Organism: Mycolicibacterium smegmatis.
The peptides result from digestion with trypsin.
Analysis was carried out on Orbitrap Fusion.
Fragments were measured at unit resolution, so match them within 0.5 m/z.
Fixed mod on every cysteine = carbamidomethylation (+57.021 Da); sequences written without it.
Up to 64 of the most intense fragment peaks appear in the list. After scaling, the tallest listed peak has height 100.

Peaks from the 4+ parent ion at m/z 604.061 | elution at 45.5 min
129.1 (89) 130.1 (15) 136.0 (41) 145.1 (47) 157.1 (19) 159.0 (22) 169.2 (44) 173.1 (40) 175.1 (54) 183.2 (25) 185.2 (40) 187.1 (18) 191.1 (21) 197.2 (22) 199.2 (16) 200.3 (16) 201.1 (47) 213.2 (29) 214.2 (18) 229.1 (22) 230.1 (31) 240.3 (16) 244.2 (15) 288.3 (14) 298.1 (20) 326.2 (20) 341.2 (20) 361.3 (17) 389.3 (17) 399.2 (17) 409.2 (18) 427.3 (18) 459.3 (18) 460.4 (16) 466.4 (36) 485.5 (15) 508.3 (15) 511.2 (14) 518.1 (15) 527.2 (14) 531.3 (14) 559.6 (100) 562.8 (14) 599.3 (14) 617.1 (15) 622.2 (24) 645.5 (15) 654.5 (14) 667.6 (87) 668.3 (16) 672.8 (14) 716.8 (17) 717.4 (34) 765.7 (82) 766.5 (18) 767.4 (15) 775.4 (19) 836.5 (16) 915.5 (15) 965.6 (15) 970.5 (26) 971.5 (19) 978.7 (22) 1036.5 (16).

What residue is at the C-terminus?
R, arginine.

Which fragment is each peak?
y1 175.1, y2 288.3, y3 389.3, y4 518.1, y7 775.4, y8^2 466.4, y10^2 559.6, y11^2 617.1, y12^2 667.6, y13^2 716.8, y14^2 765.7, y18^2 978.7, b2 229.1, b4^2 230.1, y1-18 157.1, a2 201.1

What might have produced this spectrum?
VETKPDLTPVTDADRGAEETLR [confident]

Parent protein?
Histidinol-phosphatase (MSMEG_2083, A0QU56), residues 33 to 54.

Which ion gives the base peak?
m/z: 559.6 | Ion: y10^2 | Description: the last 10 residues (ADRGAEETLR), charge 2+

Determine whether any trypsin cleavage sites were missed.
missed=1; after R15.